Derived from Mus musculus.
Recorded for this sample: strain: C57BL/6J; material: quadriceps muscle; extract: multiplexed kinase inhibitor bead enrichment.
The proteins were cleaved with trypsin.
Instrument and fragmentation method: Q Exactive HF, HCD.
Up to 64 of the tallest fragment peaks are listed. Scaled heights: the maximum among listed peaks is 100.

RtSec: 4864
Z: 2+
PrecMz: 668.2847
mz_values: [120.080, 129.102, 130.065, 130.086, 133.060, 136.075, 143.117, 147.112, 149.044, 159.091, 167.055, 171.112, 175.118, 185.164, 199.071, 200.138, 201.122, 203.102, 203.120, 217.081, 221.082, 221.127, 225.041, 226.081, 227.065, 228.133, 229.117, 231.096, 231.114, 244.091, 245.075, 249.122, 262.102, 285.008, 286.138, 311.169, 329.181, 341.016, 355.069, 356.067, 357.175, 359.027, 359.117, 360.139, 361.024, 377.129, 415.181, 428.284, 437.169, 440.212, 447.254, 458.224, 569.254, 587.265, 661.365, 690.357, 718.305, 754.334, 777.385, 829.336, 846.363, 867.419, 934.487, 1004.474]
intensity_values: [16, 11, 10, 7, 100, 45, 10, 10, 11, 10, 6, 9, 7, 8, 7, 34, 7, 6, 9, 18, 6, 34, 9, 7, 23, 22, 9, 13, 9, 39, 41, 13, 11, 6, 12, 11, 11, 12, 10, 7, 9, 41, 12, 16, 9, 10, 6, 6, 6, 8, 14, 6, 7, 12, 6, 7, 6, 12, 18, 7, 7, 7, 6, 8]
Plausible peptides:
1) NLTEEMAGLDEN (0.99)
PTMs: none
Formula: C53H86N14O24S
Theoretical neutral mass: 1334.5660 Da
Intensity explained: 44%
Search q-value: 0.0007
Neutral mass: 1334.555 Da
Residues the ladder does not order: N1-L2, A7-G8
Peak assignments: [(133.060, "y1"), (262.102, "y2"), (377.129, "y3"), (228.133, "b2"), (329.181, "b3"), (458.224, "b4"), (587.265, "b5"), (718.305, "b6"), (846.363, "b8"), (244.091, "y2-H2O"), (245.075, "y2-NH3"), (359.117, "y3-H2O"), (311.169, "b3-H2O"), (440.212, "b4-H2O"), (569.254, "b5-H2O"), (829.336, "b8-NH3"), (200.138, "a2"), (286.138, "internal-GLD"), (357.175, "internal-AGLD"), (360.139, "internal-TEE"), (415.181, "internal-GLDE")]